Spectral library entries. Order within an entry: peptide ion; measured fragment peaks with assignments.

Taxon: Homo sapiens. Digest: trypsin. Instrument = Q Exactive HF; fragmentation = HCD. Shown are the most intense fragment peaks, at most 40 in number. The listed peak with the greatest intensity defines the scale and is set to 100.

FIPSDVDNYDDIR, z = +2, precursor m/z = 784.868
120.081 34 imm(F)
129.102 10
136.076 9 imm(Y)
147.113 8
157.097 16 int PS-CO
159.091 4
175.119 21 y1
185.092 17 int PS
187.107 4
201.066 5
201.123 5
228.061 21
233.165 61 a2
242.150 4
261.160 10 b2
282.108 10 int PSD-H2O
288.203 100 y2
294.148 6
300.119 42 int PSD
315.203 5
371.192 20
380.144 6
399.188 12 int PSDV
403.230 14 y3
412.187 10
514.213 14 int PSDVD
518.258 9 y4
646.277 4 y11-NH3++
654.788 44 y11++
681.318 13 y5
722.373 24
778.342 4 y6-NH3
786.916 4
795.363 30 y6
910.390 37 y7
1009.458 18 y8
1021.375 11
1124.486 24 y9
1211.518 33 y10
1308.573 40 y11
Match probability: 0.99

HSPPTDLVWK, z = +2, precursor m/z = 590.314
120.081 16
129.102 16 y1-H2O
130.086 15 y1-NH3
136.076 20
147.112 18 y1
152.082 14
159.092 27 imm(W)
175.119 34
179.093 12
180.077 12
197.104 22 a2
201.123 8
215.139 8
225.098 100 b2
283.143 9
288.203 45
316.164 8 y2-NH3
333.192 32 y2
363.197 10
389.213 7
411.187 21 int PPTD
461.735 20
478.268 13 y8++
524.276 15
526.254 24
573.266 8
581.305 22 precursor-H2O++
581.771 39
582.263 18
595.343 8
623.339 26 int PPTDLV
635.278 7 b6
646.316 7
730.349 7 b7-H2O
748.362 8 b7
829.422 14 b8-H2O
847.422 8 b8
858.471 14 y7
955.524 66 y8
1042.551 9 y9
Match probability: 0.99

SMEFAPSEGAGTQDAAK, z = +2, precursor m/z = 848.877
120.081 10 imm(F)
129.103 17 y1-H2O
147.113 15 y1
175.119 16
191.085 23 a2
219.079 33 b2
261.090 14
277.118 11
347.229 16
348.121 36 b3
409.241 11
495.192 15 b4
501.270 15
515.320 82
566.273 18 y12++
566.767 11
619.382 18
621.302 18
684.326 12
690.342 13 y7
692.339 11
702.337 15
724.329 12
736.336 19
737.326 13
748.332 32
756.338 11
766.343 53
774.353 29
777.336 11
796.348 29 y16-H2O++
804.368 53
818.395 37 y9
830.482 28
831.493 59
840.377 22 precursor-NH3++
842.512 45
1034.478 11 y11
1131.526 100 y12
1202.568 17 y13
Match probability: 0.99

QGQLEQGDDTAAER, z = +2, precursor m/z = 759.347
149.044 6
167.055 10
168.077 8 b2-H2O
175.119 19 y1
186.087 14 b2
239.094 10
243.134 11 int LE
296.135 10 b3-H2O
297.119 100 b3-NH3
299.061 45
301.060 6
304.160 7 y2
314.145 35 b3
355.070 11
356.069 10
359.028 24
365.182 15
371.193 7 int QLE
375.197 10 y3
382.207 15
409.220 6 b4-H2O
410.203 22 b4-NH3
415.036 11
446.235 10 y4
538.263 7 b5-H2O
539.247 8 b5-NH3
547.284 26 y5
657.800 7 y12-H2O++
662.310 21 y6
741.341 8
741.828 12
750.339 58 precursor-H2O++
777.340 9 y7
834.358 63 y8
944.407 8 y9-H2O
945.393 28 y9-NH3
962.416 40 y9
1073.449 13 y10-H2O
1091.460 45 y10
1204.543 22 y11
Match probability: 0.99